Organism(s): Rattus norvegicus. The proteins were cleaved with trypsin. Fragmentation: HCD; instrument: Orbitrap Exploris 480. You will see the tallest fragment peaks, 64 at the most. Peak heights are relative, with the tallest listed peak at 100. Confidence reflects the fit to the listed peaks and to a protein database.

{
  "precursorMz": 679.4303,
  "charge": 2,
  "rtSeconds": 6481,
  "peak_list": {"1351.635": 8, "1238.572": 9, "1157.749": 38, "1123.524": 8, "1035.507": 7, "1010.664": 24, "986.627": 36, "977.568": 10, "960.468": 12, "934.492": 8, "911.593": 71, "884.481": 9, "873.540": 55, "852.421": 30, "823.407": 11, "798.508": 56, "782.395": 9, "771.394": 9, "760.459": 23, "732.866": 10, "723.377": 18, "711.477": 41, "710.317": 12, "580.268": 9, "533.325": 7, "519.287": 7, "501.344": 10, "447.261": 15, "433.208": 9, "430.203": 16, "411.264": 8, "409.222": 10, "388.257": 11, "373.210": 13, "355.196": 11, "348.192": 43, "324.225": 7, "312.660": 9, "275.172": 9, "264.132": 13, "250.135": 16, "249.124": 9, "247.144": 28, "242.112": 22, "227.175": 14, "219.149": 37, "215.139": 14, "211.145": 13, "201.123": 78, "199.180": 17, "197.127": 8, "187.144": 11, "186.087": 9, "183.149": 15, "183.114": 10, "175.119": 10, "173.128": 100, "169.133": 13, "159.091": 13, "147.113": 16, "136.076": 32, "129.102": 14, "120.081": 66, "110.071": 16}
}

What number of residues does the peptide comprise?
12 residues long.

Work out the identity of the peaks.
- y1 +K, 147.113
- y2 +Q, 275.172
- y3 +L, 388.257
- y4 +L, 501.344
- y6 +PI, 711.477
- y7 +S, 798.508
- y8 +L, 911.593
- y9 +V, 1010.664
- b2 +TV, 201.123
- b3 +F, 348.192
- b4 +V, 447.261
- y1-H2O, 129.102
- b2-H2O, 183.114
- a2, 173.128
- int(PI-CO), 183.149
- int(IL-CO), 199.180
- int(PI), 211.145
- int(VF-CO), 219.149
- int(IL), 227.175
- int(VF), 247.144
- int(LSPI), 411.264
- immonium F, 120.081

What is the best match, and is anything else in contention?
TVFVLSPILLQK
Estimated probability: 0.99
Next best: -

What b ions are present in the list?
b2, b3 and b4.